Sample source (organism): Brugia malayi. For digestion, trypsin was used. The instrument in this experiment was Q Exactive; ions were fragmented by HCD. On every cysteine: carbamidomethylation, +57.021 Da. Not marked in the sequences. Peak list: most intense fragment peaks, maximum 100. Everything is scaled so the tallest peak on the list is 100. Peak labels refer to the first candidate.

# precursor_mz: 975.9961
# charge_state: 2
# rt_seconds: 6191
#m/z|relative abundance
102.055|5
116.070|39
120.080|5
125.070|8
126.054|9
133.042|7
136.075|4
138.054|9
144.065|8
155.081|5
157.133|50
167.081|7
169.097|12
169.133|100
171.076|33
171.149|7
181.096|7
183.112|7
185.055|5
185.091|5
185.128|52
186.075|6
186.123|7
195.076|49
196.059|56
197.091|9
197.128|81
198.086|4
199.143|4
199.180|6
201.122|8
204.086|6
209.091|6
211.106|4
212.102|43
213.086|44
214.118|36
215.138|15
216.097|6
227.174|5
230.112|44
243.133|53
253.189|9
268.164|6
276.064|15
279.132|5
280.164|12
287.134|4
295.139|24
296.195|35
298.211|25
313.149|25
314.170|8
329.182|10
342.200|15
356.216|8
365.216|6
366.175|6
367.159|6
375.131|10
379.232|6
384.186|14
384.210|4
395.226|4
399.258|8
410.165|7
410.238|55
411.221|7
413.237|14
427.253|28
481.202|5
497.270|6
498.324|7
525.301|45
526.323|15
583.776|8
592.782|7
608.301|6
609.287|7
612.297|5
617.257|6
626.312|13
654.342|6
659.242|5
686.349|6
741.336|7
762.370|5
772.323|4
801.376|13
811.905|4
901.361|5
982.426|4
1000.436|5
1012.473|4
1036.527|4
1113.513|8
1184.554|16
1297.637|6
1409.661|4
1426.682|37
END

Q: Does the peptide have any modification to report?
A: Modifications to report: none.

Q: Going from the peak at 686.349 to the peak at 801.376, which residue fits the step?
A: The separation is 115.027, consistent with aspartate (D) at residue mass 115.027.

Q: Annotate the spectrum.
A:
116.070,y1 +P
230.112,y2 +N
329.182,y3 +V
525.301,y5 +PV
654.342,y6 +E
185.128,b2 +AI
298.211,b3 +L
427.253,b4 +E
526.323,b5 +V
686.349,b6 +C
801.376,b7 +D
1012.473,b9 +PN
1113.513,b10 +T
1184.554,b11 +A
1297.637,b12 +L
1426.682,b13 +E
212.102,y2-H2O
213.086,y2-NH3
410.238,y4-H2O
411.221,y4-NH3
1036.527,y10-NH3
1409.661,b13-NH3
157.133,a2
399.258,a4
498.324,a5
287.134,internal NTA
295.139,internal PNT-H2O
296.195,internal PVV
313.149,internal PNT
314.170,internal ALE
342.200,internal LEV
356.216,internal ILE
375.131,internal VCD
384.186,internal PNTA
497.270,internal PNTAL
626.312,internal PNTALE
102.055,E immonium
133.042,C(cam) immonium

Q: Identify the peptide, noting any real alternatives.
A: AILEVCDPNTALEPVVNP
Posterior probability: 99%

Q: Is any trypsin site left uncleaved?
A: No missed cleavages.

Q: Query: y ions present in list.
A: y1, y2, y3, y5 and y6.

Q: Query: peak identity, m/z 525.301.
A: At m/z 525.301 the ion is y5, which denotes the last 5 residues (PVVNP), charge 1+.

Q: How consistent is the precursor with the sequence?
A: The calculated m/z comes out at 975.9957, for an error of +0.4 ppm.